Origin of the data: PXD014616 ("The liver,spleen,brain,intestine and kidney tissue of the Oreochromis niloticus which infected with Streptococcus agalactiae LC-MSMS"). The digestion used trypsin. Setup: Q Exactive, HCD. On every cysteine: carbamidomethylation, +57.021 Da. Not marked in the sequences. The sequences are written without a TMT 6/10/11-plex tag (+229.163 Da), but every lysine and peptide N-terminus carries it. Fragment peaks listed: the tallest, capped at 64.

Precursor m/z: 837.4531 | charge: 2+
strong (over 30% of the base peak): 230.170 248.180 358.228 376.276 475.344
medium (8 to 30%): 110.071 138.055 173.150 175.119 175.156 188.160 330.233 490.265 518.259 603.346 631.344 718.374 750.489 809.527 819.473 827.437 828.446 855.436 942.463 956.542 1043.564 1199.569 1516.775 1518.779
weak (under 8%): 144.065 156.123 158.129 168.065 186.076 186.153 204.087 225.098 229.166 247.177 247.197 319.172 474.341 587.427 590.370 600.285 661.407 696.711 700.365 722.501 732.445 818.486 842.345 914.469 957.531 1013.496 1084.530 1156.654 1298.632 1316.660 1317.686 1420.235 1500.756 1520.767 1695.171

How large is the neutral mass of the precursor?
Subtract 1.00728 from the m/z and multiply the result by 2: 1672.892 Da.

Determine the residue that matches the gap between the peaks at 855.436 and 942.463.
Peak-to-peak difference 87.027; matches serine (S), residue mass 87.032.

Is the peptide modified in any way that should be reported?
Negative.

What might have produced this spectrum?
* QCLSHSAADVK | 0.99

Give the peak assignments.
230.170 -> tag ion, 475.344 -> y2, 376.276 -> y1, 358.228 -> b1, 1199.569 -> b9, 518.259 -> b2, 819.473 -> y6, 718.374 -> b4, 631.344 -> b3, 855.436 -> b5, 956.542 -> y7, 110.071 -> immonium H, 828.446 -> precursor-H2O++, 330.233 -> a1, 603.346 -> a3, 490.265 -> a2, 827.437 -> a5, 1043.564 -> y8, 942.463 -> b6, 661.407 -> y4, 590.370 -> y3, 732.445 -> y5, 1298.632 -> b10, 1013.496 -> b7, 1084.530 -> b8, 225.098 -> SH internal, 700.365 -> b4-H2O, 914.469 -> a6, 1156.654 -> y9, 600.285 -> b9++

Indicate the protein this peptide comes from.
NADPH oxidase 2 (LOC100705711, A0A669CBA5), residues 547 to 557 (not unique: other genes encoding it, 1).

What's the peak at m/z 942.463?
The ion b6 accounts for m/z 942.463: the first 6 residues (QCLSHS), charge 1+.

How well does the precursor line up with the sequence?
The calculated m/z is 837.4559, so the error is -3.3 ppm.